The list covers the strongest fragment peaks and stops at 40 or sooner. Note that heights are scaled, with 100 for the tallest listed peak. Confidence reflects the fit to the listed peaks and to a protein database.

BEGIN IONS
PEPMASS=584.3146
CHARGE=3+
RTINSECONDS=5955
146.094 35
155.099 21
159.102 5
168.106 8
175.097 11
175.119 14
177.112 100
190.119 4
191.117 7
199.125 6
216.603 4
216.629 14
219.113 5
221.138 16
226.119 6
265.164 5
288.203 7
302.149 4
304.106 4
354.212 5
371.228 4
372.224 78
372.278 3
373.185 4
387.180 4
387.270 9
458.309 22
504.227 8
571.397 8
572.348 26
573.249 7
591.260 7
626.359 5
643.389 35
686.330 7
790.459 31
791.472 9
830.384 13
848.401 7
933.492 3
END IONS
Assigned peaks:
y1: 175.119
y2: 288.203
b2: 302.149
int(LSGL): 371.228
b3: 373.185
y3: 387.270
y4: 458.309
b4: 504.227
y5: 572.348
b5-H2O: 573.249
b5: 591.260
y6-NH3: 626.359
y6: 643.389
b6-H2O: 686.330
y7: 790.459
b8-H2O: 830.384
b8: 848.401
Putative peptide: (cam)-FPAMSLSGLFANAVLR (confidence 70%)
Neutral mass: 1749.922 Da

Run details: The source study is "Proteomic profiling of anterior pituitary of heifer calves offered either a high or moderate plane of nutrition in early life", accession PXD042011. Origin (species): Bos taurus. The sample: material: anterior pituitary; time: 21 weeks of age. The proteins were cleaved with trypsin. Instrument: Q Exactive HF; fragmentation: HCD.